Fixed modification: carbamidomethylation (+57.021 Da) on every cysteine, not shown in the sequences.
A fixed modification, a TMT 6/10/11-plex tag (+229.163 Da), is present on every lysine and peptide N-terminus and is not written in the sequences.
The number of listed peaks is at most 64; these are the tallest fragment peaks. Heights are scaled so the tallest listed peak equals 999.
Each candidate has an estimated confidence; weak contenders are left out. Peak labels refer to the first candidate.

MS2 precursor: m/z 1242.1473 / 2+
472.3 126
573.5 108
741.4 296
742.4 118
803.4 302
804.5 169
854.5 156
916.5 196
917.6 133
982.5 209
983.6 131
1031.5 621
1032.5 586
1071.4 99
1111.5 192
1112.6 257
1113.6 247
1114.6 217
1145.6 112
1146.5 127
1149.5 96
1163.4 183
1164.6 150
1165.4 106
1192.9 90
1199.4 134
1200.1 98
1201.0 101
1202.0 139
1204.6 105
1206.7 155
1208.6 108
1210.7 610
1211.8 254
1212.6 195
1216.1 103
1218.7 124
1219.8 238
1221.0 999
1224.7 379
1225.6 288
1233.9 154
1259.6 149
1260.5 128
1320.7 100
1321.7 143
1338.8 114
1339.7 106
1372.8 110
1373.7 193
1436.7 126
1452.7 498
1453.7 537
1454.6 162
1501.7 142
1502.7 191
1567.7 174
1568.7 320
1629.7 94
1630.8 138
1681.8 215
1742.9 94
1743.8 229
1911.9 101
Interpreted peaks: 472.3 = b2, 573.5 = b3, 741.4 = y4, 742.4 = y4+i, 803.4 = b5, 804.5 = b5+i, 854.5 = y5, 916.5 = b6, 917.6 = b6+i, 982.5 = y6, 983.6 = y6+i, 1031.5 = b7, 1111.5 = y7, 1145.6 = b8, 1224.7 = y8, 1225.6 = y8+i, 1259.6 = b9, 1260.5 = b9+i, 1320.7 = y9-H2O, 1321.7 = y9-NH3, 1338.8 = y9, 1339.7 = y9+i, 1372.8 = b10, 1452.7 = y10, 1453.7 = y10+i, 1501.7 = b11, 1567.7 = y11, 1629.7 = b12, 1742.9 = b13
Proposed peptide: ELTTEIDNNIEQISS[Formyl]YK
Confidence: tentative
Other possibilities: ELTTEIDNNIEQIS[Formyl]SYK - tentative

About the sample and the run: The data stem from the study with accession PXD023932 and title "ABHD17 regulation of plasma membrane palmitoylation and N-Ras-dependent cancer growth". organism=Homo sapiens. The sample: strain: OCI-AML3; material: cells. Cleavage enzyme: trypsin. Fragmentation type: CID. Expect fragment mass errors of up to 0.5 m/z.